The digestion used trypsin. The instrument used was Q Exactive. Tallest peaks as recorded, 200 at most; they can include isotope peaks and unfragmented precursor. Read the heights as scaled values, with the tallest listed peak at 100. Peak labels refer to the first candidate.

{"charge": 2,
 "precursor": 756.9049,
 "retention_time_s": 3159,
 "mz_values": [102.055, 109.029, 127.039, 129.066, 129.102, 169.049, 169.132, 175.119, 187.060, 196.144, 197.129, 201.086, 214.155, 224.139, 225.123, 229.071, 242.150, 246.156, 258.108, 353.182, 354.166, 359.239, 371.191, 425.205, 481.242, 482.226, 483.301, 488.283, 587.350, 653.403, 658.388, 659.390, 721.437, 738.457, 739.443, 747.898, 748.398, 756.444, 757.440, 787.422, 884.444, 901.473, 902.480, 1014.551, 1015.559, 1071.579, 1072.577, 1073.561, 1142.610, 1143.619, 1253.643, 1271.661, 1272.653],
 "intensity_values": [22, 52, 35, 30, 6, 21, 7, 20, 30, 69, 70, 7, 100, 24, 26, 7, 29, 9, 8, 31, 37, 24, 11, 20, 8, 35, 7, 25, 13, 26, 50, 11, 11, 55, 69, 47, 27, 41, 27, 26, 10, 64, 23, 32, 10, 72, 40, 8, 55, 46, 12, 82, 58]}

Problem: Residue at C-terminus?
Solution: Residue: arginine (R).

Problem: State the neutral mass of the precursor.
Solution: By the relation M = (m/z − 1.00728) × 2, M is 1511.795 Da.

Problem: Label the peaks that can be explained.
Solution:
175.119	y1
246.156	y2
359.239	y3
488.283	y4
587.350	y5
658.388	y6
787.422	y7
901.473	y8
1014.551	y9
1071.579	y10
1142.610	y11
1271.661	y12
242.150	b2
371.191	b3
884.444	y8-NH3
1253.643	y12-H2O
224.139	b2-H2O
225.123	b2-NH3
353.182	b3-H2O
354.166	b3-NH3
425.205	b4-NH3
481.242	b5-H2O
482.226	b5-NH3
214.155	a2
747.898	precursor-H2O^2
129.066	internal-AG
201.086	internal-EA
258.108	internal-EAG
102.055	imm E
659.390	y6 13C
748.398	precursor-H2O^2 13C
902.480	y8 13C
1015.559	y9 13C
1072.577	y10 13C
1143.619	y11 13C

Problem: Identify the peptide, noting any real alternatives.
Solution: QIEAGLNEAVELAR
Confidence: very high, 99%

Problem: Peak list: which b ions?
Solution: b2 and b3.

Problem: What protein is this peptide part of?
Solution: Major allergen Asp f 2 (AFUA_4G09580, P79017, Aspergillus fumigatus), residues 63 to 76.

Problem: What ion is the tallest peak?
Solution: The m/z 214.155 peak is a2, meaning the first 2 residues (QI), charge 1+, minus CO.